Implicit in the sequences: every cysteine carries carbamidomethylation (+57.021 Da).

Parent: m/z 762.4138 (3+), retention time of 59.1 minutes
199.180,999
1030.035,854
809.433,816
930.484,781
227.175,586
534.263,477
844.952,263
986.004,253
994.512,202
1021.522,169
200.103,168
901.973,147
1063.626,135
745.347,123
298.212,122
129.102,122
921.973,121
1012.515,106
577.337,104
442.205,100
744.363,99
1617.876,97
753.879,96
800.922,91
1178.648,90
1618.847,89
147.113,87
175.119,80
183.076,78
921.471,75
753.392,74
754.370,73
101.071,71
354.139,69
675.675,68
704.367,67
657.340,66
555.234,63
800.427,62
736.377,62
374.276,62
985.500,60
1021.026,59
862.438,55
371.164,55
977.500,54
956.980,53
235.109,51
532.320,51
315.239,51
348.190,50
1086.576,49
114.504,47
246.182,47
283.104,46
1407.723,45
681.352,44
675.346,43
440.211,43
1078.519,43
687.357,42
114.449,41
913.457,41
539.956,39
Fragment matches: y1 +K at 147.113; y2 +V at 246.182; y3 +K at 374.276; y9 at 1063.626; y9^2 at 532.320; y10 +D at 1178.648; y12 +ND at 1407.723; y12^2 at 704.367; y14^2 +PL at 809.433; y15^2 +A at 844.952; y16^2 +N at 901.973; y17^2 +G at 930.484; y18^2 +Q at 994.512; y19^2 +A at 1030.035; y20^2 +I at 1086.576; b2 +II at 227.175; b3 +A at 298.212; y1-H2O at 129.102; y14-H2O^2 at 800.427; y14-NH3^2 at 800.922; y17-H2O^2 at 921.471; y17-NH3^2 at 921.973; y18-H2O^2 at 985.500; y18-NH3^2 at 986.004; y19-H2O^2 at 1021.026; y19-NH3^2 at 1021.522; a2 at 199.180; internal AQ at 200.103; internal AQGN at 371.164; internal PLND at 440.211; imm. Q at 101.071
Likeliest peptide: IIAQGNAPLNDDGTFIRDKVK - confident, 99%
Error: +0.9 ppm
Intensity explained: 72%
Bond coverage: 13 of 20
From protein: DNA-directed RNA polymerase subunit beta (rpoB, A0A4Q5HJ40)
Protein positions: 579-599
Protein's organism: Bacteroides intestinalis
Order taken from the database: P8-L9, N10-D11, G13-D18

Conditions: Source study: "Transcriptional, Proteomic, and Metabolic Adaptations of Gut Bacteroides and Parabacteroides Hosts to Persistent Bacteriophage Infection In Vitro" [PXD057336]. The digestion used trypsin. The fragmentation method was HCD, and the measurements were made on Orbitrap Exploris 480.